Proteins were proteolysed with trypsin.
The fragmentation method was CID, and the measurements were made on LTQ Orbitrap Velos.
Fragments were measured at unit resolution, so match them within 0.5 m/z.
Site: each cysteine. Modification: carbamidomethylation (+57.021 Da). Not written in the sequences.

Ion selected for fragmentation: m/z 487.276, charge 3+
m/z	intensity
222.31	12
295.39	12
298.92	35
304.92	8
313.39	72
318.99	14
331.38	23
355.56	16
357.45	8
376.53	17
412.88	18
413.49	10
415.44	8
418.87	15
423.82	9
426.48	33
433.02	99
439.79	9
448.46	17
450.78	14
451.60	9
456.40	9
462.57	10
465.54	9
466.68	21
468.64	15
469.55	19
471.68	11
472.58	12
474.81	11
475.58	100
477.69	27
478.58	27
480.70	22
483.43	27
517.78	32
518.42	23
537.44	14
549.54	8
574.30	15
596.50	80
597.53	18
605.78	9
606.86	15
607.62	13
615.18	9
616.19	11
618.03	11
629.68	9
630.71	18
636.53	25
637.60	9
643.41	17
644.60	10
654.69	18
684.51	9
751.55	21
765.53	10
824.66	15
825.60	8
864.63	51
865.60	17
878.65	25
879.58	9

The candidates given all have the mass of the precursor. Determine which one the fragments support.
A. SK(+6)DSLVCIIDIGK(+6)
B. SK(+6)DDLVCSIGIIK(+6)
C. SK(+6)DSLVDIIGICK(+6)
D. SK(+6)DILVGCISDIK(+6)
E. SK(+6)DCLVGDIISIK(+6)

C: SK(+6)DSLVDIIGICK(+6). Ion matches (b and y): 10 for A, 10 for B, 22 for C, 7 for D and 7 for E.

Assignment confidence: 0.99
Peaks accounted for: 222.31 b2; 298.92 y5^2; 313.39 y2; 318.99 b6^2; 355.56 y6^2; 376.53 b7^2; 412.88 y7^2; 426.48 y3; 433.02 b8^2; 462.57 y8^2; 483.43 y4; 517.78 b10^2; 537.44 b5; 596.50 y5; 597.53 y5 M+1; 636.53 b6; 637.60 b6 M+1; 654.69 b12^2; 751.55 b7; 824.66 y7; 825.60 y7 M+1; 864.63 b8; 865.60 b8 M+1